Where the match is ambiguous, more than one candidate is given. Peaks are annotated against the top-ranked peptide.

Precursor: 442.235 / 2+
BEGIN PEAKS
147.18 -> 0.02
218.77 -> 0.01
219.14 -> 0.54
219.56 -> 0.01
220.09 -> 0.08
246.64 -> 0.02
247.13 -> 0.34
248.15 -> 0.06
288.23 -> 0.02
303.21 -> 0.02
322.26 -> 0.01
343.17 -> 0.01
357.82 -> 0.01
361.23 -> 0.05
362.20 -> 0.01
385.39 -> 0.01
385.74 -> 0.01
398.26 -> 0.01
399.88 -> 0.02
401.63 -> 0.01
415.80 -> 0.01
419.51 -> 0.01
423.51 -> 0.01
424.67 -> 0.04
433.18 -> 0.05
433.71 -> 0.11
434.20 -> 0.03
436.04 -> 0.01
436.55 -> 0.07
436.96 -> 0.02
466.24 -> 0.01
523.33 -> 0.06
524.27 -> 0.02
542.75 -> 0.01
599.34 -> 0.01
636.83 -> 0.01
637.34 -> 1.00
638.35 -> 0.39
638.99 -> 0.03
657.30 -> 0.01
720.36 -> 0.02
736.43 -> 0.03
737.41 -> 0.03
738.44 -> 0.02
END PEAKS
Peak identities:
  637.34 y6
  219.14 a2
  247.13 b2
  523.33 y5
  433.18 parent-H2O++
  361.23 b3
  736.43 y7
  737.41 b7
  720.36 b7-NH3
  524.27 y5 M+1
  303.21 y3
  147.18 y1
  362.20 b3 M+1
Best candidate: FVNGYGVK
Confidence: 0.99
Modifications: none | Elemental formula: C42H62N10O11 | Calculated monoisotopic mass: 882.4600 Da | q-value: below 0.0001

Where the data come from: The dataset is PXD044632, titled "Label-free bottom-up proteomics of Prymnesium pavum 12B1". Sample origin: Prymnesium parvum. Peptides were produced with trypsin as the protease. Note that the data were acquired on Orbitrap Fusion with CID fragmentation. Fragments were measured at unit resolution, so match them within 0.5 m/z.